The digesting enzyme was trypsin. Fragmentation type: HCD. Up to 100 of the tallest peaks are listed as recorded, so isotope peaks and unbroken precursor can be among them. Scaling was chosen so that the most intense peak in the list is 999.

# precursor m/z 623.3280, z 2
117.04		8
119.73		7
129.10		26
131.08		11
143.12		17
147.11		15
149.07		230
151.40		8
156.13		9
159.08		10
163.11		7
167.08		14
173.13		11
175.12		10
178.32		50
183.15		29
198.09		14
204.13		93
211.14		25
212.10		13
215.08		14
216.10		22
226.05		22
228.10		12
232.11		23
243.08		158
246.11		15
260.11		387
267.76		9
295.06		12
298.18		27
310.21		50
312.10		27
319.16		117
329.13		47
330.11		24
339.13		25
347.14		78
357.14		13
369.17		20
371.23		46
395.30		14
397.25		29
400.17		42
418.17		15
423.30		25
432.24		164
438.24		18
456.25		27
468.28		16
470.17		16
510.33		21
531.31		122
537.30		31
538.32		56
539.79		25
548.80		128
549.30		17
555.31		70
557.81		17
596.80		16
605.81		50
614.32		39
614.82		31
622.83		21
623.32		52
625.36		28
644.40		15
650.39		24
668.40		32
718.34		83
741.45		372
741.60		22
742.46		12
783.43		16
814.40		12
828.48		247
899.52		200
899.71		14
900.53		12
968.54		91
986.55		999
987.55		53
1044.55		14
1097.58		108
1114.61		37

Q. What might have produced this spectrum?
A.
1) MQSASPIVIDGK, very high, 99%

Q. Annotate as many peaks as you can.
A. y1-H2O = 129.10 | internal-SA-CO = 131.08 | y1 = 147.11 | internal-SA = 159.08 | internal-PI-CO = 183.15 | internal-QS-H2O = 198.09 | y2 = 204.13 | internal-PI = 211.14 | internal-QS = 216.10 | internal-SAS-H2O = 228.10 | a2 = 232.11 | b2-NH3 = 243.08 | internal-SAS = 246.11 | b2 = 260.11 | internal-SPI = 298.18 | internal-PIV = 310.21 | y3 = 319.16 | b3-H2O = 329.13 | b3-NH3 = 330.11 | b3 = 347.14 | y7++ = 371.23 | internal-SPIV = 397.25 | b4-H2O = 400.17 | b4 = 418.17 | internal-PIVI = 423.30 | y4 = 432.24 | y5 = 531.31 | internal-PIVID = 538.32 | y11-H2O++ = 548.80 | y11-NH3++ = 549.30 | y11++ = 557.81 | precursor-H2O++ = 614.32 | y6 = 644.40 | y7 = 741.45 | y7 isotope = 742.46 | y8 = 828.48 | y9 = 899.52 | y10-H2O = 968.54 | y10 = 986.55 | y10 isotope = 987.55 | y11-NH3 = 1097.58 | y11 = 1114.61